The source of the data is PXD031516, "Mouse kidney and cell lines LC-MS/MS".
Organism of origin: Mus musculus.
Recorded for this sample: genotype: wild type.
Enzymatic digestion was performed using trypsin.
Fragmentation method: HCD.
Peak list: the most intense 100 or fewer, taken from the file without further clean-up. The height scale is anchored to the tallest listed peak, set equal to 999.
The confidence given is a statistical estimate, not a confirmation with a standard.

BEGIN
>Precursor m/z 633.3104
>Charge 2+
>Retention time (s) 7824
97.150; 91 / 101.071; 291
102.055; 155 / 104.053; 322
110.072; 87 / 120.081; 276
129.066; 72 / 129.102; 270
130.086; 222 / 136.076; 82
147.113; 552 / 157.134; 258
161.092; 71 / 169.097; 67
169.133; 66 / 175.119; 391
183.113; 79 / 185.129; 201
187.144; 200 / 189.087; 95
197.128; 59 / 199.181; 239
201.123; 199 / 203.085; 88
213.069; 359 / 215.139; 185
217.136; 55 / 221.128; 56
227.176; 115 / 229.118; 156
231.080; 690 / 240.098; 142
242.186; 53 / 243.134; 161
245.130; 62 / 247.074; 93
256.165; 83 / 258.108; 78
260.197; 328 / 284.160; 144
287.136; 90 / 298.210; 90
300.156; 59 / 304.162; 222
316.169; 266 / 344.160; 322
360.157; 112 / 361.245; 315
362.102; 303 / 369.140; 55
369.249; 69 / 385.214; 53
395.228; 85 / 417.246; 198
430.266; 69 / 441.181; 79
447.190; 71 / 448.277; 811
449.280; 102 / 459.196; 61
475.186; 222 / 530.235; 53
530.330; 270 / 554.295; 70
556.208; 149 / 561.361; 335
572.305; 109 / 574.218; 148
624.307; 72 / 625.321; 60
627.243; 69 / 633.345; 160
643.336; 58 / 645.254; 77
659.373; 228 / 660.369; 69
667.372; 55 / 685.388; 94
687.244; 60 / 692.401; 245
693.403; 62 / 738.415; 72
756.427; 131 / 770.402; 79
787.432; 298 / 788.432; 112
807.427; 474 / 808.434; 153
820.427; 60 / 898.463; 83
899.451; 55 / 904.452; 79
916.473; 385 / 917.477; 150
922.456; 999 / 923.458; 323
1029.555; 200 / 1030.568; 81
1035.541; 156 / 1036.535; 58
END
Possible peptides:
1) [+27.9949]-MALDDMISTLK (75%)
Matched peaks:
| m/z | ion |
|---|---|
| 147.11 | y1+ +K |
| 260.20 | y2+ +L |
| 361.25 | y3+ +T |
| 448.28 | y4+ +S |
| 561.36 | y5+ +I |
| 692.40 | y6+ +M |
| 807.43 | y7+ +D |
| 922.46 | y8+ +D |
| 1035.54 | y9+ +L |
| 231.08 | b2+ +[+27.9949]-MA |
| 344.16 | b3+ +L |
| 459.20 | b4+ +D |
| 574.22 | b5+ +D |
| 129.10 | y1-H2O+ |
| 130.09 | y1-NH3+ |
| 242.19 | y2-H2O+ |
| 430.27 | y4-H2O+ |
| 904.45 | y8-H2O+ |
| 213.07 | b2-H2O+ |
| 441.18 | b4-H2O+ |
| 556.21 | b5-H2O+ |
| 687.24 | b6-H2O+ |
| 203.09 | a2+ |
| 316.17 | a3+ |
| 624.31 | p-H2O++ |
| 157.13 | internal AL-CO |
| 161.09 | internal ST-CO |
| 183.11 | internal IS-H2O |
| 185.13 | internal AL |
| 187.14 | internal TL-CO |
| 189.09 | internal ST |
| 197.13 | internal TL-H2O |
| 201.12 | internal IS |
| 215.14 | internal TL |
| 217.14 | internal MI-CO |
| 229.12 | internal LD |
| 245.13 | internal MI |
| 247.07 | internal DM |
| 300.16 | internal ALD |
| 360.16 | internal DMI |
| 362.10 | internal DDM |
| 447.19 | internal DMIS |
| 475.19 | internal LDDM |
| 104.05 | Imm-M |
| 449.28 | y4+ M+1 |
| 693.40 | y6+ M+1 |
| 808.43 | y7+ M+1 |
| 923.46 | y8+ M+1 |
| 1036.54 | y9+ M+1 |